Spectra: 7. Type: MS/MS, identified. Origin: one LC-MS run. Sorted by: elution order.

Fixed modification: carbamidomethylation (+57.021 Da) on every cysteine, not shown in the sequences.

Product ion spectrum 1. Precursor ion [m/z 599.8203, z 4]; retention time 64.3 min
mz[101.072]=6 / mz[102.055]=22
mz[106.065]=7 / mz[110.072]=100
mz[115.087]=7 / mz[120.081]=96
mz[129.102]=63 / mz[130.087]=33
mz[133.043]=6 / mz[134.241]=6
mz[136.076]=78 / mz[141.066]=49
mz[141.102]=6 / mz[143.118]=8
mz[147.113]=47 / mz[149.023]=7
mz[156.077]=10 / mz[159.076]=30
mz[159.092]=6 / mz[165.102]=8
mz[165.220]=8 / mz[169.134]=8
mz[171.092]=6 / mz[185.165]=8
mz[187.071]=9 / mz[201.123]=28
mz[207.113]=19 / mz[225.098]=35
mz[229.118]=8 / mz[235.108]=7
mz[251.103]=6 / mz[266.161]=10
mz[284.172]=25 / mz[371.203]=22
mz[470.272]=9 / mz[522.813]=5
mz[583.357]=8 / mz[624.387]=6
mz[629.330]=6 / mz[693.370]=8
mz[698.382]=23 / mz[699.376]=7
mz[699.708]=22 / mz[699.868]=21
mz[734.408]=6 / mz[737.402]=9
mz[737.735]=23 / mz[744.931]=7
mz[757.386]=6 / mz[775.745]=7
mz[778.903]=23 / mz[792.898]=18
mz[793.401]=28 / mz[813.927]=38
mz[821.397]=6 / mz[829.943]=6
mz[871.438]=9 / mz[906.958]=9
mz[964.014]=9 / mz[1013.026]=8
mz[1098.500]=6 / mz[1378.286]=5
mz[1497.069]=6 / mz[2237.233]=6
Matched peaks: y_1 +K (147.113); y_2 +H (284.172); y_3 +S (371.203); y_4 +V (470.272); y_5 +L (583.357); y_6 +D (698.382); y_18^3 (699.376); b_2 +AD (187.071); b_14^2 (792.898); b_16^2 +LD (906.958); b_18^2 +LV (1013.026); y_1-H2O (129.102); y_1-NH3 (130.087); y_2-H2O (266.161); a_2 (159.076); Imm-Q (101.072); Imm-E (102.055); Imm-H (110.072); y_18^3+i (699.708); b_14^2+i (793.401)
Rank 1: ADIEEIRSGRLSQELDLVSHK isolated at M+1
Confidence in the match: fairly high
Mods: none; Formula: C101H171N31O36; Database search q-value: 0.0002; Neutral mass: 2395.252 Da (M+1 peak); Order not shown by the fragments: A1-D2, E4-E14

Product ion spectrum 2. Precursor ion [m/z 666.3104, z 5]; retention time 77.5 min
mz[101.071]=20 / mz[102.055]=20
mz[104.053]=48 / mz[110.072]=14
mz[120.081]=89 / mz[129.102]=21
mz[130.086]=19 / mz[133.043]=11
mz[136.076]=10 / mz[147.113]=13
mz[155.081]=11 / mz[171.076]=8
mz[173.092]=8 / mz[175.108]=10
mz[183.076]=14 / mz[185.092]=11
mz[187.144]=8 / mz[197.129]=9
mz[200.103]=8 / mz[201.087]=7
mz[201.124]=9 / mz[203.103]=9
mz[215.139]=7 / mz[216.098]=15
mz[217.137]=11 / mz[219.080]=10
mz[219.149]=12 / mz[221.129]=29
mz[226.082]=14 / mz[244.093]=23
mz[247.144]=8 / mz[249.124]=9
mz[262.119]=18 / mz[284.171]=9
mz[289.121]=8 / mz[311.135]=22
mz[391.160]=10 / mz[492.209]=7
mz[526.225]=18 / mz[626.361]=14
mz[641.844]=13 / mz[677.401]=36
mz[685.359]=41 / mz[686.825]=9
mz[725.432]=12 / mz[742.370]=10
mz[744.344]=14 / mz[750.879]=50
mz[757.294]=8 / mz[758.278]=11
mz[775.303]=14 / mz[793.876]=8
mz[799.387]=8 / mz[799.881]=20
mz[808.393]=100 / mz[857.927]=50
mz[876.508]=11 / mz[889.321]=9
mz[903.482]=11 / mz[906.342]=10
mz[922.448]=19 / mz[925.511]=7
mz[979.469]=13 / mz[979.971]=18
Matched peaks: y_1 +K (147.113); y_2 +H (284.171); y_10^2 (641.844); y_11^2 +S (685.359); y_12^2 +M (750.879); y_13^2 +D (808.393); y_14^2 +V (857.927); y_15^2 +E (922.448); y_16^2 +N (979.469); b_2 +EA (201.087); b_7 (775.303); b_8 +M (906.342); y_1-H2O (129.102); y_1-NH3 (130.086); y_12-NH3^2 (742.370); y_13-H2O^2 (799.387); y_13-NH3^2 (799.881); b_2-H2O (183.076); b_3-H2O (311.135); b_5-H2O (526.225); b_7-H2O (757.294); b_7-NH3 (758.278); b_8-NH3 (889.321); a_1 (102.055); a_2 (173.092); TT-CO internal (175.108); TT-H2O internal (185.092); LT-CO internal (187.144); LT-H2O internal (197.129); AQ internal (200.103); TT internal (203.103); LT internal (215.139); NT internal (216.098); MS internal (219.080); TF-CO internal (221.129); NE-H2O internal (226.082); NE internal (244.093); TF internal (249.124); FN internal (262.119); FNE internal (391.160); TFNE internal (492.209); Imm-Q (101.071); Imm-M (104.053); Imm-H (110.072); Imm-F (120.081); Imm-C(cam) (133.043); y_16^2+i (979.971)
Rank 1: EAQNTCAMLTTFNEVDMSNIQEMRARHK isolated at M+2
Confidence in the match: fairly high
Mods: only the fixed ones; Formula: C135H221N43O47S4; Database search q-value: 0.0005; Neutral mass: 3326.516 Da (M+2 peak); Order not shown by the fragments: E1-A2, Q3-A7, L9-F12, N19-R26

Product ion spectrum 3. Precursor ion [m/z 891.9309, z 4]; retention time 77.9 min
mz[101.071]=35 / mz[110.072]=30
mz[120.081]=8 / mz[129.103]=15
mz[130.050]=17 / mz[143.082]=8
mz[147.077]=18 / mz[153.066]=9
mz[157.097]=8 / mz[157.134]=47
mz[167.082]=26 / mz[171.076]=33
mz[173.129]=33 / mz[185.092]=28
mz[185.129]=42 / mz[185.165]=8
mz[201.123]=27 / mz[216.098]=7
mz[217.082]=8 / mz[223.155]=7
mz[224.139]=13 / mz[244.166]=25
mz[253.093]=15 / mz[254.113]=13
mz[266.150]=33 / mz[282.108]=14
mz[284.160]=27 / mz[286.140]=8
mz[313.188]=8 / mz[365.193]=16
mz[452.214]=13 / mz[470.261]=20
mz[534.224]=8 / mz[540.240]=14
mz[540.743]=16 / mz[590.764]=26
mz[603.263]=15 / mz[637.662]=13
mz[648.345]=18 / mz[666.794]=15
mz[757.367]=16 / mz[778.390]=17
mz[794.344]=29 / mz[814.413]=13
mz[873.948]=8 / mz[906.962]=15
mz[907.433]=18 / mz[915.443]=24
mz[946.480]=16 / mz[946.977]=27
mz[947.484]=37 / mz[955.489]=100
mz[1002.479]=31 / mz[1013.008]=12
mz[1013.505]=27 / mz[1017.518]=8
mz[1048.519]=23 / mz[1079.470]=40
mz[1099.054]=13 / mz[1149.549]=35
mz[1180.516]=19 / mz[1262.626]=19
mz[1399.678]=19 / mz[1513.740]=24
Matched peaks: y_1 +Q (147.077); y_6 (778.390); y_7 +H (915.443); y_8 +S (1002.479); y_9 +F (1149.549); y_10 +L (1262.626); y_11 +H (1399.678); y_12 +N (1513.740); y_12^2 (757.367); y_15^2 +SVI (906.962); y_16^2 +P (955.489); y_17^2 +D (1013.008); y_18^2 +A (1048.519); b_2 +IA (185.129); b_3 +Q (313.188); b_7 (794.344); b_8 +L (907.433); b_10 +GD (1079.470); b_10^2 (540.240); b_11 +T (1180.516); b_11^2 (590.764); y_1-NH3 (130.050); y_16-H2O^2 (946.480); y_16-NH3^2 (946.977); a_2 (157.134); PS-CO internal (157.097); PS-H2O internal (167.082); TV-CO internal (173.129); PS internal (185.092); TV internal (201.123); DT internal (217.082); DH internal (253.093); PSV-H2O internal (266.150); PSV internal (284.160); DLG internal (286.140); INH internal (365.193); PSVINH internal (648.345); Imm-Q (101.071); Imm-H (110.072); Imm-F (120.081); b_10^2+i (540.743); y_16-NH3^2+i (947.484); y_17^2+i (1013.505)
Rank 1: IAQNDHDLGDTSTVADPSVINHLFSHRCLTTQ isolated at M+2
Confidence in the match: high
Mods: only the fixed ones; Formula: C150H236N46O53S; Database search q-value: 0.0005; Neutral mass: 3563.694 Da (M+2 peak); Order not shown by the fragments: I1-A2, N4-D7, G9-D10, S12-V14, S18-I20, R27-T31

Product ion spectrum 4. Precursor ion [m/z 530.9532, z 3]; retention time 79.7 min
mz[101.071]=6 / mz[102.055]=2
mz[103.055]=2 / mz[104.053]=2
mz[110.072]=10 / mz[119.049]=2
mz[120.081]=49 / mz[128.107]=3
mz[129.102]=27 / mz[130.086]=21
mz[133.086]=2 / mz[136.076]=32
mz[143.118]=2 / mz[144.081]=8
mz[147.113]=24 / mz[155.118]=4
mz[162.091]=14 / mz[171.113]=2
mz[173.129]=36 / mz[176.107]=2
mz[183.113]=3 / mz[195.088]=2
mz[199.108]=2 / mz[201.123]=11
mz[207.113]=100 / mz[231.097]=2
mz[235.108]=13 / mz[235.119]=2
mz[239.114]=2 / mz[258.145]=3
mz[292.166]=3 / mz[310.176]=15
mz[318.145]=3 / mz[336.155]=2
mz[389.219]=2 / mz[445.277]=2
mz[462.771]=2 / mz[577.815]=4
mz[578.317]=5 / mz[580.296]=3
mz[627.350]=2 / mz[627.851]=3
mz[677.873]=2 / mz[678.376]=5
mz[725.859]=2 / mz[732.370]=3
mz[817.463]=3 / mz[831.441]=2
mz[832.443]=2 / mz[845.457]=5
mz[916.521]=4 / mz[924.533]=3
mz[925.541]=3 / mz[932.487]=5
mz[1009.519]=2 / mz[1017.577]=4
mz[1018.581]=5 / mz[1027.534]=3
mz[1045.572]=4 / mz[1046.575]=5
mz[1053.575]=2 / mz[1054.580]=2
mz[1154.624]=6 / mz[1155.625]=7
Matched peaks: y_1 +K (147.113); y_2 +Y (310.176); y_7 (924.533); y_7^2 (462.771); y_8 +E (1053.575); y_9 +T (1154.624); y_9^2 (577.815); y_10^2 +V (627.350); y_11^2 +T (677.873); b_2 +SF (235.108); b_3 +T (336.155); y_1-H2O (129.102); y_1-NH3 (130.086); y_2-H2O (292.166); b_3-H2O (318.145); a_2 (207.113); TV-CO internal (173.129); TV-H2O internal (183.113); TV internal (201.123); TE internal (231.097); Imm-E (102.055); Imm-M (104.053); Imm-F (120.081); Imm-Y (136.076); y_9^2+i (578.317); y_10^2+i (627.851); y_11^2+i (678.376); y_7+i (925.541); y_8+i (1054.580); y_9+i (1155.625)
Rank 1: SFTVTELRTMIYK isolated at M+2
Confidence in the match: high
Mods: none; Formula: C72H117N17O21S; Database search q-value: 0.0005; Neutral mass: 1589.838 Da (M+2 peak); Order not shown by the fragments: S1-F2, L7-I11

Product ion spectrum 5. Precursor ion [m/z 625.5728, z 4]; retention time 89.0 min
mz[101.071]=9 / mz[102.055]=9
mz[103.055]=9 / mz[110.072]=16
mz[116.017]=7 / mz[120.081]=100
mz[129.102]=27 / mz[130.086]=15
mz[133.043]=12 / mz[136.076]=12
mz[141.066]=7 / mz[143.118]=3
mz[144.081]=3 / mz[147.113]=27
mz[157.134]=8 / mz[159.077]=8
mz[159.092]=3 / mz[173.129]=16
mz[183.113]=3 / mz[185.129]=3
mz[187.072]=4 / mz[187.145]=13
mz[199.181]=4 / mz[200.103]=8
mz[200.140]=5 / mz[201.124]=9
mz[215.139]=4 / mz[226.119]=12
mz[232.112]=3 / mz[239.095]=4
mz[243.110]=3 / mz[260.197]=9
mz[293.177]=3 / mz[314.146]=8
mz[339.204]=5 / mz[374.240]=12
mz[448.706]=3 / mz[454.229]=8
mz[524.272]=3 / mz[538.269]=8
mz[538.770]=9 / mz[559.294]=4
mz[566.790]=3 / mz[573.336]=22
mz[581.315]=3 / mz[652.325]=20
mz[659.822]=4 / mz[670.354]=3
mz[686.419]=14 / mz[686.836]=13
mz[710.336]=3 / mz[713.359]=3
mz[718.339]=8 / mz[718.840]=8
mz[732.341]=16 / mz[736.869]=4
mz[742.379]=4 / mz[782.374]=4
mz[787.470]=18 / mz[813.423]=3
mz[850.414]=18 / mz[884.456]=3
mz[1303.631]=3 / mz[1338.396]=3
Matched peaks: y_1 +K (147.113); y_2 +L (260.197); y_3 +N (374.240); y_5 +AQ (573.336); y_6 +L (686.419); y_7 +T (787.470); b_2 +AD (187.072); b_6 (713.359); b_7 +H (850.414); b_9^2 +PQ (538.269); b_11 +LD (1303.631); b_11^2 (652.325); b_12^2 +C (732.341); y_1-H2O (129.102); y_1-NH3 (130.086); a_2 (159.077); LA-CO internal (157.134); LA internal (185.129); TL-CO internal (187.145); AQ internal (200.103); TL internal (215.139); PQ internal (226.119); QN internal (243.110); AQN internal (314.146); PQL internal (339.204); PQLD internal (454.229); Imm-Q (101.071); Imm-E (102.055); Imm-H (110.072); Imm-F (120.081); Imm-C(cam) (133.043); b_9^2+i (538.770)
Rank 1: ADLEQRHPQLDCVFTLAQNLK isolated at M+3
Confidence in the match: high
Mods: only the fixed ones; Formula: C108H174N32O34S; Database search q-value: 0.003; Neutral mass: 2498.262 Da (M+3 peak); Order not shown by the fragments: A1-D2, L3-R6, P8-Q9, L10-D11, V13-F14, A17-Q18

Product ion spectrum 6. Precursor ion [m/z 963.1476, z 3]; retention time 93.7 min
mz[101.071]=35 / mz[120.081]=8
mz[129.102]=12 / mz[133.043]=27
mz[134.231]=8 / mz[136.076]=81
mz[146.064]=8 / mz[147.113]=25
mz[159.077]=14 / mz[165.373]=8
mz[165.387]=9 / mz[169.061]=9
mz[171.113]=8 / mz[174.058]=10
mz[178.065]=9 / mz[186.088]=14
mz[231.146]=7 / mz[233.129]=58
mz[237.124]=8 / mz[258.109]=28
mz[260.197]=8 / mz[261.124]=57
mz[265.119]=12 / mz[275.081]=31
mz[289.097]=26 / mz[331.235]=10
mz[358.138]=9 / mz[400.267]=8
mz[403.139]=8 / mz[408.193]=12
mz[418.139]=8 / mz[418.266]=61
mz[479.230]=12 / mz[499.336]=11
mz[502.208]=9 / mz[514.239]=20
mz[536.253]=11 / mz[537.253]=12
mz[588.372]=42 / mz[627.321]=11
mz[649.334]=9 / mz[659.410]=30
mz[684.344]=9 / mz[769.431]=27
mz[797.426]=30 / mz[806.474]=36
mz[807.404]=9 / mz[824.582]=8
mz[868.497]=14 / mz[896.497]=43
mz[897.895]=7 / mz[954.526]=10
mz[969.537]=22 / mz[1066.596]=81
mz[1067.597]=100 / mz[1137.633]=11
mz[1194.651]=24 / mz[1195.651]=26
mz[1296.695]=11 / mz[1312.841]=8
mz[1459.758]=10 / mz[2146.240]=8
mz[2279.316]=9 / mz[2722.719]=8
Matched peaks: y_1 +K (147.113); y_2 +L (260.197); y_3 +A (331.235); y_4 +S (418.266); y_6 +GI (588.372); y_7 +A (659.410); y_8 +F (806.474); y_9 +Y (969.537); y_10 +P (1066.596); y_11 +A (1137.633); y_12 +G (1194.651); b_2 +GQ (186.088); b_4 +DG (358.138); b_5 +R (514.239); b_6 +I (627.321); b_7 +G (684.344); b_8 +I (797.426); b_9 +V (896.497); y_1-H2O (129.102); b_2-NH3 (169.061); a_8 (769.431); a_9 (868.497); TG internal (159.077); IG internal (171.113); PY-CO internal (233.129); YT-CO internal (237.124); QE internal (258.109); PY internal (261.124); YT internal (265.119); GGC internal (275.081); CQ internal (289.097); GGCQ internal (403.139); PYF internal (408.193); CQE internal (418.139); APYF internal (479.230); PYFAG internal (536.253); PYFAGI internal (649.334); Imm-Q (101.071); Imm-F (120.081); Imm-C(cam) (133.043); Imm-Y (136.076); PYFAG internal+i (537.253); y_10+i (1067.597); y_12+i (1195.651)
Rank 1: GQDGRIGIVGGCQEYTGAPYFAGISALK isolated at M+2
Confidence in the match: high
Mods: only the fixed ones; Formula: C127H197N35O40S; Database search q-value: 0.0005; Neutral mass: 2886.421 Da (M+2 peak); Order not shown by the fragments: G1-Q2, D3-G4, G10-T16, G23-I24

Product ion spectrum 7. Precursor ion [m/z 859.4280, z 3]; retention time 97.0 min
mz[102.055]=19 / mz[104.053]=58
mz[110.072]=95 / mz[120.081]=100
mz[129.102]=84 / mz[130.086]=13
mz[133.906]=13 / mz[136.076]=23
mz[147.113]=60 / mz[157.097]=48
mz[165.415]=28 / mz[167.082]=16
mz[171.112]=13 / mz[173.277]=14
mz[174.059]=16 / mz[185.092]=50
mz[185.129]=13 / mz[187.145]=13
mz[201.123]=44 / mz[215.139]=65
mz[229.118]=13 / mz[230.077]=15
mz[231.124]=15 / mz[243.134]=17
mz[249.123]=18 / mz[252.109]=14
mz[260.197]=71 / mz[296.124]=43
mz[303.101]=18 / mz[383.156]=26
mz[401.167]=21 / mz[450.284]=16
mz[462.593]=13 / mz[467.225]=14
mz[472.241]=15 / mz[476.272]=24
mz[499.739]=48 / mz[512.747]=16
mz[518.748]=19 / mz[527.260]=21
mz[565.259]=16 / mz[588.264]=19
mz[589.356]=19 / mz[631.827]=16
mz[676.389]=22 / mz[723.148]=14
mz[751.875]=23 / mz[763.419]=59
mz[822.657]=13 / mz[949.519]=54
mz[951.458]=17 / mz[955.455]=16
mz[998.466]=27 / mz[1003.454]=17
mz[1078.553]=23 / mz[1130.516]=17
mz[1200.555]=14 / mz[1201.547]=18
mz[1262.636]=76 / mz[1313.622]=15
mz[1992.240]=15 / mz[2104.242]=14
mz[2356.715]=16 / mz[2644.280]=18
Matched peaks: y_1 +K (147.113); y_2 +L (260.197); y_4 +TD (476.272); y_5 +L (589.356); y_6 +S (676.389); y_7 +S (763.419); y_9 +SV (949.519); y_10 +E (1078.553); y_12 +PS (1262.636); y_12^2 (631.827); b_8 (998.466); b_8^2 (499.739); b_9^2 +M (565.259); b_10 +A (1200.555); b_11 +L (1313.622); y_1-H2O (129.102); y_1-NH3 (130.086); PS-CO internal (157.097); PS-H2O internal (167.082); PS internal (185.092); AL internal (185.129); LT-CO internal (187.145); SL internal (201.123); LT internal (215.139); DL internal (229.118); DN internal (230.077); HN internal (252.109); PSES internal (401.167); Imm-E (102.055); Imm-M (104.053); Imm-H (110.072); Imm-F (120.081)
Rank 1: KHNLFEDNMALPSESVSSLTDLK isolated at M+1
Confidence in the match: high
Mods: none; Formula: C111H179N29O39S; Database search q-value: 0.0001; Neutral mass: 2575.262 Da (M+1 peak); Order not shown by the fragments: K1-N8, P12-S13, S15-V16, T20-D21

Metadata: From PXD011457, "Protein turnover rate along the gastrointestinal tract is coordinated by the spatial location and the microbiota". Source organism: Mus musculus. Conditions of this sample: fraction: SAX fraction pH 3. Digestion protease: trypsin. Fragmentation method: HCD.